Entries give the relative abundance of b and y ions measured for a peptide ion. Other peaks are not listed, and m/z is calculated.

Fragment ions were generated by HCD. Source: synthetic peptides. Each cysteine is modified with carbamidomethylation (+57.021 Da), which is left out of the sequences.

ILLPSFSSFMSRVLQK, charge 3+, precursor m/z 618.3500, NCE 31
[147.113, 3] "y1"
[227.175, 57] "b2"
[275.171, 2] "y2"
[340.259, 5] "b3"
[388.255, 2] "y3"
[591.819, 3] "y10 2+"
[665.353, 7] "y11 2+"
[708.869, 13] "y12 2+"
[730.457, 2] "y6"
[757.395, 100] "y13 2+"
[813.937, 39] "y14 2+"
[861.497, 3] "y7"
[870.479, 4] "y15 2+"
[1008.566, 3] "y8"
[1095.598, 4] "y9"
[1182.630, 4] "y10"
[1329.698, 2] "y11"
[1416.730, 2] "y12"

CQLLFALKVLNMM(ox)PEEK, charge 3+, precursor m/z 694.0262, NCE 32
[147.113, 12] "y1"
[276.155, 10] "y2"
[289.096, 100] "b2"
[402.181, 66] "b3"
[502.251, 68] "y4"
[515.265, 10] "b4"
[537.312, 3] "b9 2+"
[617.812, 13] "y10 2+"
[649.286, 13] "y5"
[674.354, 12] "y11 2+"
[709.873, 16] "y12 2+"
[733.370, 13] "b6"
[780.327, 14] "y6"
[783.407, 46] "y13 2+"
[839.949, 30] "y14 2+"
[846.454, 13] "b7"
[894.370, 31] "y7"
[896.491, 32] "y15 2+"
[1007.454, 42] "y8"
[1106.522, 29] "y9"
[1234.617, 12] "y10"

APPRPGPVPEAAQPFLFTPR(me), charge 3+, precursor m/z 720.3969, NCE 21
[169.097, 2] "b2"
[286.187, 2] "y2"
[386.727, 1] "b8 2+"
[387.235, 3] "y3"
[422.251, 1] "b4"
[446.258, 31] "y7 2+"
[499.775, 3] "b10 2+"
[510.287, 6] "y8 2+"
[534.303, 6] "y4"
[535.293, 8] "b11 2+"
[570.812, 14] "b12 2+"
[634.841, 100] "b13 2+"
[647.388, 4] "y5"
[683.367, 4] "b14 2+"
[694.372, 14] "y12 2+"
[756.902, 5] "b15 2+"
[772.446, 10] "b8"
[794.456, 3] "y6"
[813.444, 8] "b16 2+"
[869.470, 1] "y16 2+"
[886.978, 4] "b17 2+"
[891.509, 58] "y7"
[937.502, 2] "b18 2+"
[996.047, 5] "y18 2+"
[998.542, 2] "b10"
[1019.567, 4] "y8"
[1069.579, 2] "b11"
[1090.604, 2] "y9"
[1140.616, 5] "b12"
[1268.675, 13] "b13"

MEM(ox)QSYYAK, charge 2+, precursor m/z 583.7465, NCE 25
[147.113, 19] "y1"
[218.150, 23] "y2"
[261.090, 56] "b2"
[381.213, 25] "y3"
[408.126, 17] "b3"
[453.705, 52] "y7 2+"
[518.226, 29] "y8 2+"
[536.184, 6] "b4"
[544.277, 17] "y4"
[623.216, 5] "b5"
[631.309, 35] "y5"
[759.367, 45] "y6"
[786.280, 3] "b6"
[906.403, 100] "y7"
[949.343, 5] "b7"
[1020.380, 4] "b8"
[1035.445, 39] "y8"

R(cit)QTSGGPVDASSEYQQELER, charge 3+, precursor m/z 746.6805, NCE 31
[175.119, 35] "y1"
[286.151, 13] "b2"
[304.162, 33] "y2"
[343.167, 54] "b7 2+"
[387.199, 5] "b3"
[392.701, 56] "b8 2+"
[417.246, 40] "y3"
[450.215, 51] "b9 2+"
[474.231, 7] "b4"
[483.238, 6] "y7 2+"
[485.733, 24] "b10 2+"
[529.249, 5] "b11 2+"
[531.252, 5] "b5"
[546.288, 41] "y4"
[588.274, 64] "b6"
[674.347, 65] "y5"
[685.326, 5] "b7"
[784.395, 31] "b8"
[802.405, 68] "y6"
[899.422, 19] "b9"
[965.469, 100] "y7"
[1094.511, 37] "y8"
[1181.543, 51] "y9"
[1268.575, 39] "y10"
[1339.612, 7] "y11"
[1454.639, 14] "y12"

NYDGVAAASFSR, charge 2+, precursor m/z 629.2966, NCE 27
[175.119, 2] "y1"
[262.151, 2] "y2"
[278.114, 30] "b2"
[393.140, 11] "b3"
[409.219, 4] "y3"
[450.162, 15] "b4"
[496.251, 13] "y4"
[549.230, 8] "b5"
[567.289, 23] "y5"
[572.275, 1] "y11 2+"
[638.326, 35] "y6"
[691.305, 2] "b7"
[709.363, 100] "y7"
[808.431, 11] "y8"
[865.453, 40] "y9"
[980.480, 75] "y10"

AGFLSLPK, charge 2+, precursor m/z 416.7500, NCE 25
[129.066, 31] "b2"
[147.113, 6] "y1"
[244.166, 96] "y2"
[276.134, 44] "b3"
[279.186, 2] "y5 2+"
[352.721, 39] "y6 2+"
[357.250, 14] "y3"
[381.231, 3] "y7 2+"
[389.218, 4] "b4"
[444.282, 100] "y4"
[476.250, 2] "b5"
[557.366, 93] "y5"
[704.434, 44] "y6"
[761.456, 56] "y7"

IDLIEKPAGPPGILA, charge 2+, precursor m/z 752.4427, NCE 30
[203.139, 54] "y2"
[229.118, 55] "b2"
[342.202, 100] "b3"
[455.286, 20] "b4"
[470.297, 11] "y5"
[517.798, 2] "b10 2+"
[566.324, 4] "b11 2+"
[567.350, 33] "y6"
[584.329, 14] "b5"
[594.835, 20] "b12 2+"
[624.372, 11] "y7"
[651.377, 3] "b13 2+"
[712.424, 3] "b6"
[792.461, 25] "y9"
[809.477, 2] "b7"
[880.514, 5] "b8"
[920.556, 17] "y10"
[937.535, 17] "b9"
[1034.588, 4] "b10"
[1049.599, 27] "y11"
[1162.683, 11] "y12"
[1188.662, 33] "b12"
[1275.767, 4] "y13"
[1301.746, 21] "b13"

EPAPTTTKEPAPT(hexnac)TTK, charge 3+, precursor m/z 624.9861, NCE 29
[147.113, 1] "y1"
[227.103, 1] "b2"
[248.160, 1] "y2"
[349.208, 1] "y3"
[413.719, 2] "b8 2+"
[459.743, 2] "y7 2+"
[588.311, 1] "y9 2+"
[638.835, 2] "y10 2+"
[689.359, 1] "y11 2+"
[739.883, 1] "y12 2+"
[750.388, 7] "y5"
[788.409, 5] "y13 2+"
[821.425, 1] "y6"
[823.928, 2] "y14 2+"
[826.430, 100] "b8"
[918.478, 6] "y7"

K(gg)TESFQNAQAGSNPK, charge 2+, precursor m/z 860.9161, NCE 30
[244.166, 100] "y2"
[344.193, 44] "b2"
[358.208, 23] "y3"
[445.241, 17] "y4"
[473.235, 44] "b3"
[502.262, 72] "y5"
[560.267, 22] "b4"
[573.299, 74] "y6"
[689.323, 14] "y13 2+"
[701.358, 49] "y7"
[707.336, 31] "b5"
[772.395, 55] "y8"
[835.394, 27] "b6"
[886.438, 83] "y9"
[949.437, 15] "b7"
[1014.496, 75] "y10"
[1020.474, 16] "b8"
[1148.533, 15] "b9"
[1161.565, 61] "y11"
[1219.570, 12] "b10"
[1248.597, 75] "y12"
[1377.639, 69] "y13"
[1477.667, 9] "b13"
[1478.687, 38] "y14"

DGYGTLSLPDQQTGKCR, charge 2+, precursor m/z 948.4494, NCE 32
[175.119, 3] "y1"
[335.150, 5] "y2"
[336.119, 5] "b3"
[393.140, 4] "b4"
[463.245, 2] "y3"
[494.188, 5] "b5"
[520.266, 6] "y4"
[545.259, 11] "y9 2+"
[601.801, 4] "y10 2+"
[607.272, 3] "b6"
[621.314, 7] "y5"
[645.317, 3] "y11 2+"
[694.304, 3] "b7"
[701.859, 2] "y12 2+"
[749.372, 4] "y6"
[752.383, 2] "y13 2+"
[780.894, 2] "y14 2+"
[807.388, 1] "b8"
[877.431, 25] "y7"
[890.936, 2] "y16 2+"
[992.458, 5] "y8"
[1089.511, 100] "y9"
[1202.595, 17] "y10"
[1289.627, 31] "y11"
[1402.711, 9] "y12"
[1503.758, 2] "y13"
[1560.780, 3] "y14"
[1561.749, 1] "b15"

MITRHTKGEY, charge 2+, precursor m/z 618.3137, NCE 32
[182.081, 14] "y1"
[245.132, 11] "b2"
[311.124, 2] "y2"
[346.180, 2] "b3"
[368.145, 4] "y3"
[370.697, 3] "b6 2+"
[434.745, 50] "b7 2+"
[463.255, 25] "b8 2+"
[496.240, 27] "y4"
[502.281, 13] "b4"
[527.777, 100] "b9 2+"
[552.793, 10] "y9 2+"
[597.288, 9] "y5"
[639.340, 15] "b5"
[734.347, 4] "y6"
[740.387, 16] "b6"
[868.482, 26] "b7"
[890.448, 3] "y7"
[925.504, 6] "b8"
[991.496, 27] "y8"
[1054.546, 2] "b9"
[1104.580, 5] "y9"

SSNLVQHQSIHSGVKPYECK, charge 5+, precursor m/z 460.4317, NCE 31
[147.113, 13] "y1"
[175.071, 32] "b2"
[307.143, 61] "y2"
[348.655, 31] "y5 2+"
[402.198, 21] "b4"
[412.702, 8] "y6 2+"
[436.186, 16] "y3"
[490.747, 8] "y8 2+"
[491.241, 3] "b9 2+"
[534.263, 43] "y9 2+"
[557.275, 49] "y14 3+"
[599.249, 24] "y4"
[602.793, 27] "y10 2+"
[632.984, 27] "y16 3+"
[659.335, 10] "y11 2+"
[659.829, 3] "b12 2+"
[670.679, 13] "y17 3+"
[696.302, 100] "y5"
[702.851, 21] "y12 2+"
[737.873, 3] "b14 2+"
[766.880, 26] "y13 2+"
[824.397, 16] "y6"
[835.409, 38] "y14 2+"
[899.439, 4] "y15 2+"
[980.487, 12] "y8"
[981.475, 4] "b9"
[1067.519, 21] "y9"
[1204.578, 3] "y10"
[1404.694, 3] "y12"